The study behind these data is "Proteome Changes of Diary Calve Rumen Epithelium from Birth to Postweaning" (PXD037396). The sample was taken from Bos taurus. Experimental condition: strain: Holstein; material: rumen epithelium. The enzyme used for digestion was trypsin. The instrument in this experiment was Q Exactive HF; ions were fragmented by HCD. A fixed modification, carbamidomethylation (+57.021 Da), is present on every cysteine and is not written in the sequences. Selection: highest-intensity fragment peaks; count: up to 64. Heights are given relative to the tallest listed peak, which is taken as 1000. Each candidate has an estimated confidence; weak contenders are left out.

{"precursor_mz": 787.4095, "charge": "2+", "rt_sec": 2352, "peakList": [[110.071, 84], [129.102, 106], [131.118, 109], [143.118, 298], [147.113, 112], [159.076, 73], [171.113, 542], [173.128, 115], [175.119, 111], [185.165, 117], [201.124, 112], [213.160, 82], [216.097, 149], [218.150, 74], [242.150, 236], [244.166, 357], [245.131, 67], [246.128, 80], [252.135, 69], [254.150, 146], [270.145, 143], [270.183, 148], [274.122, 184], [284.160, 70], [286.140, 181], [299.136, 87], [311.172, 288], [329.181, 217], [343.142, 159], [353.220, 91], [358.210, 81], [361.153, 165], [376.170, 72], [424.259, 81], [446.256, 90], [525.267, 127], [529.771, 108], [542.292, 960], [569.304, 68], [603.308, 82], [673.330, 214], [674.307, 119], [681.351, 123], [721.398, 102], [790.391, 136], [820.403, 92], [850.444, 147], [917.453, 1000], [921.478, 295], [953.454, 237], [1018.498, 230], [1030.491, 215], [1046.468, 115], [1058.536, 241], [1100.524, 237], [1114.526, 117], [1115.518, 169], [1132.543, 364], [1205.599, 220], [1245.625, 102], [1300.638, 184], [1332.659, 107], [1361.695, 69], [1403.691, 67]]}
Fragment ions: y1-H2O (129.102); a2 (143.118); y1 (147.113); internal AS (159.076); b2 (171.113); internal SL-CO (173.128); internal SL (201.124); internal NT (216.097); b3 (242.150); y2 (244.166); internal PSN (299.136); b4-H2O (311.172); b4 (329.181); y3 (358.210); internal PFM (376.170); b5-H2O (424.259); y5-NH3 (525.267); y5 (542.292); y6 (673.330); y7 (820.403); y8 (917.453); y9 (1018.498); y10-H2O (1114.526); y10-NH3 (1115.518); y10 (1132.543); y11 (1245.625); y12 (1332.659); y13 (1403.691)
Best match: AVASLNTPFMPSNPK [99%]
Molecular formula: C70H112N18O21S
Error: +4.7 ppm
Share of listed intensity explained: 57%
Bond coverage: 12 of 14
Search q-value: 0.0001
From protein: Epoxide hydrolase 2 (EPHX2, F6QS88)
Position in protein: 380-394
Taxon: Bos taurus
Precursor neutral mass: 1572.804 Da
Order taken from the database: A1-V2, P11-S12
Probable co-eluting peptide: LCSLFYTNEEVAK, charge 2, m/z 787.38; its peaks: y2 (218.150); b2 (274.122); b3 (361.153); y7 (790.391); y8 (953.454); y9 (1100.524); y11 (1300.638)